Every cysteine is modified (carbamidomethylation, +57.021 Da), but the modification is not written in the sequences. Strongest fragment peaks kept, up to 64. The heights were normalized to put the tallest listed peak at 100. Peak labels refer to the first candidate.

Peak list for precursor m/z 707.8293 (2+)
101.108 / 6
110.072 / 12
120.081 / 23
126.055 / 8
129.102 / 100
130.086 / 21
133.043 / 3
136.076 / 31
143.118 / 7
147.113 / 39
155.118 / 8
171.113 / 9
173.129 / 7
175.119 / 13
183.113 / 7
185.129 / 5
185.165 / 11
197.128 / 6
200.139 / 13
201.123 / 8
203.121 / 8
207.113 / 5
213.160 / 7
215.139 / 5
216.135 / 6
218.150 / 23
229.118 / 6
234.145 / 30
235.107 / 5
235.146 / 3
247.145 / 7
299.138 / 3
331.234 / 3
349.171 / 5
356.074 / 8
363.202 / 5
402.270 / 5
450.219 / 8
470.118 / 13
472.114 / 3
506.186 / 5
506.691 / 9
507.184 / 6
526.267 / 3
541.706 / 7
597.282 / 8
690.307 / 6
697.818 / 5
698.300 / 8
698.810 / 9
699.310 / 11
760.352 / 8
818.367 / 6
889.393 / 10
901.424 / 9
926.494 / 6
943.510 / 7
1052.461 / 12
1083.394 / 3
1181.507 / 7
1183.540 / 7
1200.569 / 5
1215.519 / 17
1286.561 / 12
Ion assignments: y_1 = 147.113, y_2 = 234.145, y_3 = 349.171, y_4 = 450.219, y_5 = 597.282, y_6 = 760.352, y_7 = 889.393, y_8 = 1052.461, y_9 = 1215.519, y_10 = 1286.561, b_2 = 200.139, b_3 = 363.202, b_4 = 526.267, b_6 = 818.367, b_9 = 1181.507, y_1-H2O = 129.102, y_1-NH3 = 130.086, y_2-H2O = 216.135, b_2-NH3 = 183.113, a_1 = 101.108, precursor-NH3(2+) = 699.310, internal-AY-CO = 207.113, internal-AY = 235.107, immonium F = 120.081, immonium Y = 136.076
Sequences that fit:
1. KAYYEYFTDSK | 0.99
PTMs: none; Molecular formula: C67H91N13O21; Error: -0.8 ppm; Share of listed intensity explained: 59%; Bonds covered: 10 of 10; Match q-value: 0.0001; Observed mass: 1413.644 Da; Order not fixed by the main ion series: none

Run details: Protease: trypsin.